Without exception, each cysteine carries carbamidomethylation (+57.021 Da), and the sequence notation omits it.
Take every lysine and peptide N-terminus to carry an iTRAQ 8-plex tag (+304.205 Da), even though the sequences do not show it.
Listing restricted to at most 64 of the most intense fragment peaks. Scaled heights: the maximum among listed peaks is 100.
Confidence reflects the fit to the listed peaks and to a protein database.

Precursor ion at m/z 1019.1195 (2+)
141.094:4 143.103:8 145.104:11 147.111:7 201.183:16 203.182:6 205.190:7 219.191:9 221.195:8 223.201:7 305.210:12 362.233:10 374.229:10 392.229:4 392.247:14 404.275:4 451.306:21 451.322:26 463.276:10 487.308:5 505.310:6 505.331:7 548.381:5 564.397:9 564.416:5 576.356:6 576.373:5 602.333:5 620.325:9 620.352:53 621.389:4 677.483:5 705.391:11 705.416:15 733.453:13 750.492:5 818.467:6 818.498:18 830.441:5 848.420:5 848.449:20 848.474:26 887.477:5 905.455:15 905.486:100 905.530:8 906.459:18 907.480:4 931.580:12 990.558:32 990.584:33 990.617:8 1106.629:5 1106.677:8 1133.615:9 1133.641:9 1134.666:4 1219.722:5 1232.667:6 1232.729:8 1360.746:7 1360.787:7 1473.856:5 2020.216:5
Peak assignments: 451.322 is y1; 564.397 is y2; 677.483 is y3; 1106.677 is y7; 362.233 is b1; 463.276 is b2; 576.373 is b3; 705.416 is b4; 818.498 is b5; 931.580 is b6; 1133.641 is b8; 1360.746 is b10; 1473.856 is b11; 548.381 is a3
ID: GTIEILSDVQLIK
ID confidence: 0.99
Mods: only the fixed ones
Formula: C78[13C]14H161N21[15N]2O27
Calculated monoisotopic mass: 2036.2343 Da
Explained intensity: 19%
Cleavages seen: 10 of 12
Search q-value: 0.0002
Protein: Large ribosomal subunit protein uL10 (A0ABI7XSX9)
Location: 121-133
Species: Felis catus

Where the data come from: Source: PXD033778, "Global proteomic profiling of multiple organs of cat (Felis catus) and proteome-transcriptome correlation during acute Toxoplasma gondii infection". The analysed material came from Felis catus. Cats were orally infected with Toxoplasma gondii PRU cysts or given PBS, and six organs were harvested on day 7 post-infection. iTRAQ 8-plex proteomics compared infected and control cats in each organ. The sample: time: 7 days post-infection. The proteins underwent trypsin digestion. Acquisition was done on TripleTOF 5600.